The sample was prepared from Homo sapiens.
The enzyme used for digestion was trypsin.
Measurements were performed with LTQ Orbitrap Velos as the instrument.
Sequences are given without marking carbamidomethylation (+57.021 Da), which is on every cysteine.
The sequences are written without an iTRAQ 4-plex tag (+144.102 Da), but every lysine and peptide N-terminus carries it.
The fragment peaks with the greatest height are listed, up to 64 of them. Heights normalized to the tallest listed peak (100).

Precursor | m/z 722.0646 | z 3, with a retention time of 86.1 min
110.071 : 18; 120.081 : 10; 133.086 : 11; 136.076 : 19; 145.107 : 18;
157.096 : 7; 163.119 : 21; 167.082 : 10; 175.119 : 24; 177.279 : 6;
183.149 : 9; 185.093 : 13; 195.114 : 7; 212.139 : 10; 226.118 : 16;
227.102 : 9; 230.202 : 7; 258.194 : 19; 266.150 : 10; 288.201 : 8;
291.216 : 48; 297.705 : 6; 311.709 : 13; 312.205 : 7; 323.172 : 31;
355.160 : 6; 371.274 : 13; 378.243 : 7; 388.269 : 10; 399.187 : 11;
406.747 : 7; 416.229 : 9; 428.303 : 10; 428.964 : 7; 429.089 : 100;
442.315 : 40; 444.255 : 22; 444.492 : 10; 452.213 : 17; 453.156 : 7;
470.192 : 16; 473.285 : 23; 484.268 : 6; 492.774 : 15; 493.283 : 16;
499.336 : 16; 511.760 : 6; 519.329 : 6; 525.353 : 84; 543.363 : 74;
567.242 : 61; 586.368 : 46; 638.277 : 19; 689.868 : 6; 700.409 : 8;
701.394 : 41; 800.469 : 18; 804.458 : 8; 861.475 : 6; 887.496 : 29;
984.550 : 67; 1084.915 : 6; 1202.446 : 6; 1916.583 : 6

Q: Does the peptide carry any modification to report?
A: No.

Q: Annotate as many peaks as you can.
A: b4-H2O at 525.353, b4 at 543.363, y9 at 984.550, PPQED internal at 567.242, y5 at 586.368, y6 at 701.394, b3 at 442.315, PPQ internal at 323.172, y8 at 887.496, y1 at 175.119, y4 at 473.285, y8²⁺ at 444.255, PPQEDA internal at 638.277, b1 at 258.194, y7 at 800.469, PPQE internal at 452.213, PQED internal at 470.192, PQ internal at 226.118, y9²⁺ at 492.774, b2 at 371.274, PS internal at 185.093, PSVD internal at 399.187, PS-H2O internal at 167.082, y2 at 288.201, PP internal at 195.114, PS-CO internal at 157.096, a1 at 230.202, PQE internal at 355.160, y9-NH3²⁺ at 484.268

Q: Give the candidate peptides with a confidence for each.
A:
1. ILATPPQEDAPSVDIANIR [almost certain, 99%]

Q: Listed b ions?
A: b1, b2, b3 and b4.